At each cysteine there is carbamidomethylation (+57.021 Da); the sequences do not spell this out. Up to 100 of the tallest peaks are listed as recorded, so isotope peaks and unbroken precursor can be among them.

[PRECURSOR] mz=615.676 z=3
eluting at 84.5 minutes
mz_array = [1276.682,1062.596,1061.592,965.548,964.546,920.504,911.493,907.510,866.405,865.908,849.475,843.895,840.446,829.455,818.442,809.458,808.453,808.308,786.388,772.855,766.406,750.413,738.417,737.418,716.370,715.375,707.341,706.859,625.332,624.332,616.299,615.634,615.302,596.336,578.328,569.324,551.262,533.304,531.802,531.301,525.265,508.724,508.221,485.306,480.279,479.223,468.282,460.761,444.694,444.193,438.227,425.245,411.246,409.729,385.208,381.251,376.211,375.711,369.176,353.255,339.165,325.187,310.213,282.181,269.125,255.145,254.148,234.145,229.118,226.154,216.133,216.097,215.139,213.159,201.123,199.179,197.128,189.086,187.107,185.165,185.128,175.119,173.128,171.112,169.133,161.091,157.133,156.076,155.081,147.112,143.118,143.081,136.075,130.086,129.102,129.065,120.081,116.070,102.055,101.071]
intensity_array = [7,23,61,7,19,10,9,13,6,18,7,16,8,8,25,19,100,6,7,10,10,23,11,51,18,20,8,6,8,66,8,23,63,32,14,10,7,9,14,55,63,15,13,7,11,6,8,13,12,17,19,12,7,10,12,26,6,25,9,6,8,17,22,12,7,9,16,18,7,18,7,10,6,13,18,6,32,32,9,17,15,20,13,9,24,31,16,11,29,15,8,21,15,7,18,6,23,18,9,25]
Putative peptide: STPVLASQPGVALVSGFSK
Reliability: 99%
Other possibilities: none
Backbone bonds with an ion: 13 of 18 | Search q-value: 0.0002 | Stretches of unproven order: S1-T2, P3-V4, L5-A6, S7-Q8, G16-F17
Peak annotations: 147.11 y1, 234.15 y2, 438.23 y4, 525.27 y5, 624.33 y6, 737.42 y7, 808.45 y8, 907.51 y9, 964.55 y10, 1061.59 y11, 531.30 y11 2+, 1276.68 y13, 189.09 b2, 385.21 b4, 569.32 b6, 129.10 y1-H2O, 130.09 y1-NH3, 216.13 y2-H2O, 480.28 b5-H2O, 766.41 b8-H2O, 161.09 a2, 254.15 int. PGV, 310.21 int. PVL, 325.19 int. PGVA, 381.25 int. PVLA, 468.28 int. PVLAS, 596.34 int. PVLASQ, 101.07 imm(Q), 120.08 imm(F), 531.80 y11 2+ iso1, 625.33 y6 iso1, 738.42 y7 iso1, 809.46 y8 iso1, 965.55 y10 iso1, 1062.60 y11 iso1

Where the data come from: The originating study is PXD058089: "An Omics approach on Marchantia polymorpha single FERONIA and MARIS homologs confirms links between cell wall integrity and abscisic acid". The sample was prepared from Marchantia polymorpha. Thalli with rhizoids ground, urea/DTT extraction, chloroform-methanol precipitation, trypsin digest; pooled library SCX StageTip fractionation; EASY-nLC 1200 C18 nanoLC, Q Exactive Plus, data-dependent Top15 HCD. Recorded for this sample: run type: fraction series; material: thallus with rhizoids; pooled conditions: Tak-1, Tak-2, Mpfer-1, Mpmri-1; extract: strong cation exchange fractionation; fraction: SCX fraction 6. enzyme=trypsin. MS instrument: Q Exactive Plus | fragmentation: HCD.